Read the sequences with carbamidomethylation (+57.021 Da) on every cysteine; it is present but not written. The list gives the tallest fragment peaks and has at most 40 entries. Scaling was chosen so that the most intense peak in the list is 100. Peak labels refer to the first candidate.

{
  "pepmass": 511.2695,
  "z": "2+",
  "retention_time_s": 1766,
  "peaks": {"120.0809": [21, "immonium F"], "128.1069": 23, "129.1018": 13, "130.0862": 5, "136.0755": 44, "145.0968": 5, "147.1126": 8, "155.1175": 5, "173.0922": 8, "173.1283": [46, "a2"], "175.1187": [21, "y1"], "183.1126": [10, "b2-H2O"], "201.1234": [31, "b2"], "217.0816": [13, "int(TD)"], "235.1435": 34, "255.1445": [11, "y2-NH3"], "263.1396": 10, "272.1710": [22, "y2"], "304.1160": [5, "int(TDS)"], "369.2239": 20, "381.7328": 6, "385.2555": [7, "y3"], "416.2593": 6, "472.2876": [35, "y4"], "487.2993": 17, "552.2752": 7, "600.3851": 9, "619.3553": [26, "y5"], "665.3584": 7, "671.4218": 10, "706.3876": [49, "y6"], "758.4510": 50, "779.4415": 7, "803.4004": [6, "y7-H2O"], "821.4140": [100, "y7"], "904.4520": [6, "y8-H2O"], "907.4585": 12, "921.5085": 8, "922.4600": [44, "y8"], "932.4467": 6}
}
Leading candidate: VTDSFSIPR
How sure: 0.99
Mods: none
Precursor mass error: +0.4 ppm
Explained intensity: 59%
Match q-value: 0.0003
Precursor neutral mass: 1020.524 Da
Order not fixed by the main ion series: none

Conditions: Proteins were cut into peptides with trypsin. Precursors were fragmented using HCD.